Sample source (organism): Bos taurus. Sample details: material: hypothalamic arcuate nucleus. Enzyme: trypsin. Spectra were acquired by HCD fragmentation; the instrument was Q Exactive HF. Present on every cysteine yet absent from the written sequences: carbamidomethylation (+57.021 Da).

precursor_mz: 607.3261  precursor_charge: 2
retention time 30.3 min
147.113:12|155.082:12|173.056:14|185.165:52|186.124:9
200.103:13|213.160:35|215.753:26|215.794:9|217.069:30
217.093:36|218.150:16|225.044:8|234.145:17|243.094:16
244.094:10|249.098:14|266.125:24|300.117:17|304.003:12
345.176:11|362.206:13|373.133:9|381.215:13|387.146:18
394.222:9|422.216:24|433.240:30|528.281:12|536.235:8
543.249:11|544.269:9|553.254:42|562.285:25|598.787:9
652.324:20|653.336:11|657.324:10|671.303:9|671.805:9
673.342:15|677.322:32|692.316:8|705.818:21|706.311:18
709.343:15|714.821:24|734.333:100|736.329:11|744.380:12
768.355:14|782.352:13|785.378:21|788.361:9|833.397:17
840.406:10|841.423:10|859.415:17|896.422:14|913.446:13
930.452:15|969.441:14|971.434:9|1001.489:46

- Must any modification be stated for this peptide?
  The answer is no.

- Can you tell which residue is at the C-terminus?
  It is lysine (K).

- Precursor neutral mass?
  The calculation (m/z − 1.00728) × 2 returns 1212.638 Da.

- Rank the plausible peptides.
  VLAADAAEQTPK
Posterior probability: 99%
Alternative assignments: none

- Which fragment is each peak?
  y1 at 147.113 | y8 at 859.415 | y9 at 930.452 | y10 at 1001.489 | b2 at 213.160 | a2 at 185.165

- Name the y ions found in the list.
  y1, y8, y9 and y10.

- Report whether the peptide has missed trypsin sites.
  There are none.